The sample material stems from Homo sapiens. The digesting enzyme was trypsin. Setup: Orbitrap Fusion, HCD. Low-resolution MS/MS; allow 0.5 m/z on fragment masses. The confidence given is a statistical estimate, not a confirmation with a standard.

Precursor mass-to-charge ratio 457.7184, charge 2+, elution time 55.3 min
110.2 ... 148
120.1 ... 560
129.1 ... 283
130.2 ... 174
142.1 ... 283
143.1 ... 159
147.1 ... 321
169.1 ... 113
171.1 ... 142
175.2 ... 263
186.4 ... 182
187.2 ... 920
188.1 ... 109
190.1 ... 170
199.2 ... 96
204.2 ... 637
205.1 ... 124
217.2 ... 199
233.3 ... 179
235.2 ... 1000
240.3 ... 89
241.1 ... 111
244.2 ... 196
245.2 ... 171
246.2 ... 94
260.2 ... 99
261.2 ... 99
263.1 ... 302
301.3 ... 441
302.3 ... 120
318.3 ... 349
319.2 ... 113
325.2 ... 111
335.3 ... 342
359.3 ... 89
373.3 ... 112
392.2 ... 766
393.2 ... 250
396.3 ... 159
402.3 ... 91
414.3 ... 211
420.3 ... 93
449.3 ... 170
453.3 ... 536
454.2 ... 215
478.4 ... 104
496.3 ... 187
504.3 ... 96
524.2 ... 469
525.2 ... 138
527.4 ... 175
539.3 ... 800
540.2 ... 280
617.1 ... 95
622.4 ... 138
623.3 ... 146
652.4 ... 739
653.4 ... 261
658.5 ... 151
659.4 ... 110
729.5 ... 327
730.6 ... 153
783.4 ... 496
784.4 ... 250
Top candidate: MMLFGMGK
Confidence: 0.99
Modified residues: none; Chemical formula: C40H67N9O9S3; Precursor mass error: -0.2 ppm; Cleavages seen: 7 of 7; Organism: Homo sapiens; Precursor neutral mass: 913.422 Da; Order taken from the database: none
Fragment ions: a2 = 235.2; y5 = 539.3; y4 = 392.2; y6 = 652.4; y2 = 204.2; Imm-F = 120.1; y7 = 783.4; y3 = 335.3; y1 = 147.1; b2 = 263.1; y1-H2O = 129.1; y5 13C = 540.2; y6 13C = 653.4; y4 13C = 393.2; y7 13C = 784.4